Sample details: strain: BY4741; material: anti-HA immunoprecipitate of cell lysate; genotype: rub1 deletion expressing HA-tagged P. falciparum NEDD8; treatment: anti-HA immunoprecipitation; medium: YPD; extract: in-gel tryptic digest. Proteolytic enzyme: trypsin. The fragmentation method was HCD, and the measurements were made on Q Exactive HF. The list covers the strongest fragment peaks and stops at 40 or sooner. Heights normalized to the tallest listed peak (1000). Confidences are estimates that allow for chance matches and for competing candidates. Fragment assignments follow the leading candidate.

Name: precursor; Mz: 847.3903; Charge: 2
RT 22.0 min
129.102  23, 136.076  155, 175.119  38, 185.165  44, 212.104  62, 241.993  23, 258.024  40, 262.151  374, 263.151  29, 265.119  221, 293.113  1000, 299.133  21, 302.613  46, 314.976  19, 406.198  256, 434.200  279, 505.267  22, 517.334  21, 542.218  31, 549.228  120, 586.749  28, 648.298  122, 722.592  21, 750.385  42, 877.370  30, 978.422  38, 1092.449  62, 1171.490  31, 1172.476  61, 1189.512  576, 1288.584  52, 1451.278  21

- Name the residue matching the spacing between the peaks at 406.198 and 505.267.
  The observed gap, 99.069, agrees with the residue mass of valine (V), 99.068.

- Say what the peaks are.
  175.119 is y1; 262.151 is y2; 434.200 is y4; 549.228 is y5; 648.298 is y6; 877.370 is y8; 978.422 is y9; 1092.449 is y10; 1189.512 is y11; 1288.584 is y12; 293.113 is b2; 406.198 is b3; 505.267 is b4; 1171.490 is y11-H2O; 1172.476 is y11-NH3; 586.749 is y11-NH3++; 265.119 is a2; 212.104 is int(PN); 136.076 is immonium Y

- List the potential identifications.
  YEIVPNTNDVN[Deamidated]GDSR
Conf.: 99%
Close rivals: none close

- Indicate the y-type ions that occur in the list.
  y1, y2, y4, y5, y6, y8, y9, y10, y11 and y12.

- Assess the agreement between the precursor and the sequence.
  The theoretical value, m/z 847.3868, yields a relative error of +4.1 ppm.

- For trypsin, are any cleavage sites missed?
  No, none.

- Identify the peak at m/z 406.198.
  It is b3 at m/z 406.198: the first 3 residues (YEI), charge 1+.